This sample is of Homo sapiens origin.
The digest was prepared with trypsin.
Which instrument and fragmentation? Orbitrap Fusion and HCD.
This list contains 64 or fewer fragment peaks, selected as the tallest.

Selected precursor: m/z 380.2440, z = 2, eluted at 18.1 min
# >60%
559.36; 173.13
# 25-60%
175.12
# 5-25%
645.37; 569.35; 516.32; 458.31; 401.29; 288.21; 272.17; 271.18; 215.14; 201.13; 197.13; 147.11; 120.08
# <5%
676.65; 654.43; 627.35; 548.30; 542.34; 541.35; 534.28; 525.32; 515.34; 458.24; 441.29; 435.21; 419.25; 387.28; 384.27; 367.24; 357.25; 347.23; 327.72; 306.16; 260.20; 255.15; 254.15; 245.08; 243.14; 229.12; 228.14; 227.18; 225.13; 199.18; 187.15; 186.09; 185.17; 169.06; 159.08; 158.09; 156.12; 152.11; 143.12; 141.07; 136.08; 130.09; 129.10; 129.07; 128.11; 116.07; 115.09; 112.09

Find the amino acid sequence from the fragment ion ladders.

The precursor appears at m/z 380.2440 with charge 2+; its neutral mass is 758.473 Da.

Starting from water plus a proton (19.018), the y series reads from the C-terminus:
y1 175.12: +156.10 = R
y2 288.21: +113.09 = L/I
y3 401.29: +113.08 = L/I
y4 458.31: +57.02 = G
y5 559.36: +101.05 = T
Subtract the last y ion from the whole peptide (MH+): 200.12 = perhaps L/I + S, or T + V (order unknown)

Reading, N- to C-terminus: [gap 200.12]TGLLR (unresolved stretches are given as masses). Any L could be I.

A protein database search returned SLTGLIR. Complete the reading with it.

The gap of 200.12 is SL, calculated 200.116.
Its calculated mass is 758.465 Da, and the precursor gives 758.473.

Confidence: 0.99
Peak assignments:
173.13,a2
559.36,y5
175.12,y1
458.31,y4
401.29,y3
201.13,b2
271.18,y2-NH3
215.14,internal LT
288.21,y2
197.13,internal LT-H2O
158.09,y1-NH3
199.18,internal LI-CO
541.35,y5-H2O
159.08,internal TG
227.18,internal LI
141.07,internal TG-H2O
384.27,y3-NH3
327.72,y6-H2O++
187.15,internal LT-CO
112.09,imm(R-NH3)
441.29,y4-NH3